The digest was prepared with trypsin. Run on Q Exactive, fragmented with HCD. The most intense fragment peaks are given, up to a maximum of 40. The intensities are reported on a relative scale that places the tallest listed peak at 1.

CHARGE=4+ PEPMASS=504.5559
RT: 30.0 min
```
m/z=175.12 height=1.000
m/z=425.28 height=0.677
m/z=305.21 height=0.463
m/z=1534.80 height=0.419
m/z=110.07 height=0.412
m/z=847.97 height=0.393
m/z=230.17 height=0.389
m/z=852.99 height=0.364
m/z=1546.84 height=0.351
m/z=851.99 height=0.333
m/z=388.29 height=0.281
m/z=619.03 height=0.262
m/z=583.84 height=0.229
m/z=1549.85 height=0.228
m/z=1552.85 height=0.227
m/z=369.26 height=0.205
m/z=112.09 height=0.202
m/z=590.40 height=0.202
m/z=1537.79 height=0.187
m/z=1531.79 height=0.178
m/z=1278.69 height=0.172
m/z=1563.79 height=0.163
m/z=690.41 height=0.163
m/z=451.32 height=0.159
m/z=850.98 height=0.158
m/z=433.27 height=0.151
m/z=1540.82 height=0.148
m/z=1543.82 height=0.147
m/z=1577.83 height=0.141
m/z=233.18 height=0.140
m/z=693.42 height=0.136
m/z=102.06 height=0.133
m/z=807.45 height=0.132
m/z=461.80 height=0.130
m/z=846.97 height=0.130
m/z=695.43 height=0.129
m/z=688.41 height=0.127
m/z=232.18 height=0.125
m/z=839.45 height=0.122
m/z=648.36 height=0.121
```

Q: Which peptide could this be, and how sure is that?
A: (tmtpro)-K(tmtpro)ANEDELK(tmtpro)R (confident)

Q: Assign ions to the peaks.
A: imm. E at 102.06; imm. R-NH3 at 112.09; y1 at 175.12; tag ion at 305.21; b1^2 at 369.26; y4^2 at 425.28; b3^2 at 461.80; b5^2 at 583.84; y2-NH3 at 590.40; b6^2 at 648.36; y8 at 1278.69

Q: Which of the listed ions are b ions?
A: b1, b3, b5 and b6.

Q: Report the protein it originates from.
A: 26S proteasome non-ATPase regulatory subunit 6 (PSMD6, Q15008), residues 75 to 83.